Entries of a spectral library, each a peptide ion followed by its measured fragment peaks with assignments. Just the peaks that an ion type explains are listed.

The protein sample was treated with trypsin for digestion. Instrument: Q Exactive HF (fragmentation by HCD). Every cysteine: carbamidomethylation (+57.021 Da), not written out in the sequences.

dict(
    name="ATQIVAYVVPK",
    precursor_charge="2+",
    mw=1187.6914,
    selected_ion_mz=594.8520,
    mass_to_charge=np.array([101.072,129.102,130.086,136.075,145.097,147.113,155.081,173.092,185.165,197.128,212.103,213.160,214.156,226.155,230.113,242.151,244.166,283.139,301.151,334.174,343.234,414.233,433.246,605.362,676.404,775.470,888.549,1016.604]),
    int=np.array([38,53,20,32,20,44,27,9,6,24,7,8,11,9,18,7,100,61,40,22,20,18,31,21,43,61,43,7]),
    ann=["imm Q","y1-H2O","y1-NH3","imm Y","a2","y1","b2-H2O","b2","internal IV-CO","internal VP","internal TQ-H2O","internal IV","internal QI-CO","y2-H2O","internal TQ","internal QI","y2","b3-H2O","b3","internal VAY","y3","b4","internal VAYV","y5","y6","y7","y8","y9"]
)
Est. probability: 0.99

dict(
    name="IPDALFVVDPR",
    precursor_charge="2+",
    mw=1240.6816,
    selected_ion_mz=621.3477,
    mass_to_charge=np.array([120.081,175.119,183.149,213.088,255.144,272.172,284.124,314.171,326.171,369.215,397.208,482.297,486.267,510.295,516.282,544.278,585.334,643.346,657.361,732.404,756.420,845.482,916.521,970.521,1031.553]),
    int=np.array([3,4,2,4,1,100,10,1,1,5,14,3,1,4,1,6,4,4,3,8,3,3,2,6,4]),
    ann=["imm F","y1","a2","internal PD","y2-NH3","y2","internal PDA","internal VVD","b3","a4","b4","a5","y4","b5","y9++","internal PDALF","y5","internal PDALFV","b6","y6","b7","y7","y8","b9","y9"]
)
Est. probability: 0.99

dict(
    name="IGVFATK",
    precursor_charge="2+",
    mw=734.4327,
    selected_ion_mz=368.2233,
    mass_to_charge=np.array([120.081,129.102,130.086,143.118,147.113,171.113,173.092,248.161,304.166,319.197,375.204,448.256,466.266,565.335,604.347,622.355]),
    int=np.array([28,16,4,8,11,11,4,23,10,14,6,4,22,20,4,100]),
    ann=["imm F","y1-H2O","y1-NH3","a2","y1","b2","internal AT","y2","internal GVF","y3","internal GVFA","y4-H2O","y4","y5","y6-H2O","y6"]
)
Est. probability: 0.99

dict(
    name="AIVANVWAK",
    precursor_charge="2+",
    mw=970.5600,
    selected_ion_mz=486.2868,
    mass_to_charge=np.array([129.103,130.086,143.118,147.113,157.134,159.092,171.113,185.128,185.165,186.088,213.160,214.118,218.150,284.197,285.156,384.224,387.204,394.224,400.195,404.230,471.234,503.297,617.340,688.378,787.447]),
    int=np.array([8,2,7,9,100,4,6,44,6,2,1,2,5,6,14,10,2,2,1,20,6,5,19,37,66]),
    ann=["y1-H2O","y1-NH3","internal VA-CO","y1","a2","imm W","internal VA","b2","internal IV-CO","internal AN","internal IV","internal NV","y2","b3","internal VAN","internal VANV","y3-NH3","y7++","internal NVW","y3","internal ANVW","y4","y5","y6","y7"]
)
Est. probability: 0.99

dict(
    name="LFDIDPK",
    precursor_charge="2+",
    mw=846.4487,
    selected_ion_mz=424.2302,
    mass_to_charge=np.array([120.081,129.102,130.087,147.112,201.123,226.155,229.118,233.165,235.108,244.166,261.160,263.102,344.145,359.191,376.186,491.214,587.304,734.369]),
    int=np.array([61,17,8,14,6,12,2,44,3,100,10,2,2,2,12,7,26,15]),
    ann=["imm F","y1-H2O","y1-NH3","y1","internal DI-CO","y2-H2O","internal DI","a2","internal FD-CO","y2","b2","internal FD","internal DID","y3","b3","internal FDID","y5","y6"]
)
Est. probability: 0.99